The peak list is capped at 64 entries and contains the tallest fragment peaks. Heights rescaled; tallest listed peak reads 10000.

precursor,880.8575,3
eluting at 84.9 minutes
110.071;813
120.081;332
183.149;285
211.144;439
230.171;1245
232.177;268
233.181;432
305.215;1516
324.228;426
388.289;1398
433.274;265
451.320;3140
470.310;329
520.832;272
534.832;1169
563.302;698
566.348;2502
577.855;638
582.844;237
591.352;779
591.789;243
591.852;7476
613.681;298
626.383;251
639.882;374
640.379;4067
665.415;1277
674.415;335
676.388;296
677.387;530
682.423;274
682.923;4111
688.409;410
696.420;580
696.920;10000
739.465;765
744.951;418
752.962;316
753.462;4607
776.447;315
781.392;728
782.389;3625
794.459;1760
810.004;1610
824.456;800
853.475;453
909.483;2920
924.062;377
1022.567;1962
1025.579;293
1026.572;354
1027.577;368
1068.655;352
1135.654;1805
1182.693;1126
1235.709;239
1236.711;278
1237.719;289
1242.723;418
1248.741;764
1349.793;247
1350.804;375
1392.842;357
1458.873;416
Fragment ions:
* 451.320 = y1 +K(tmtpro)
* 566.348 = y2 +D
* 665.415 = y3 +V
* 794.459 = y4 +E
* 909.483 = y5 +D
* 1022.567 = y6 +I
* 1135.654 = y7 +L
* 1248.741 = y8 +I
* 1458.873 = y10 +PL
* 470.310 = b3(2+) +(tmtpro)-TK(tmtpro)T
* 1068.655 = b4 +E
* 534.832 = b4(2+)
* 1182.693 = b5 +N
* 591.852 = b5(2+)
* 640.379 = b6(2+) +P
* 1392.842 = b7 +L
* 696.920 = b7(2+)
* 753.462 = b8(2+) +I
* 810.004 = b9(2+) +L
* 924.062 = b11(2+) +ID
* 776.447 = y4-H2O
* 582.844 = b5-H2O(2+)
* 688.409 = b7-NH3(2+)
* 744.951 = b8-NH3(2+)
* 183.149 = internal PL-CO
* 211.144 = internal PL
* 324.228 = internal PLI
* 305.215 = tag ion
Potential peptides:
- (tmtpro)-TK(tmtpro)TENPLILIDEVDK(tmtpro) 0.99
Mass error: -2.3 ppm; Backbone bonds with an ion: 12 of 14; Source protein: Lon protease homolog, mitochondrial (LONP1, P36776); Position in protein: 580-594; Protein's organism: Homo sapiens

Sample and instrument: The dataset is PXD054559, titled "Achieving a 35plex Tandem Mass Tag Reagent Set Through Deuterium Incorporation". The biological source of the sample is Homo sapiens. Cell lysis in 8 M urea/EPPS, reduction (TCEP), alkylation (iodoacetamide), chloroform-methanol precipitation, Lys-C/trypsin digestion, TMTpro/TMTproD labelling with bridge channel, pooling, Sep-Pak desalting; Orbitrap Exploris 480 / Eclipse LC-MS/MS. Experimental condition: material: cells. Protease for the digest: trypsin. Peptide fragmentation: HCD.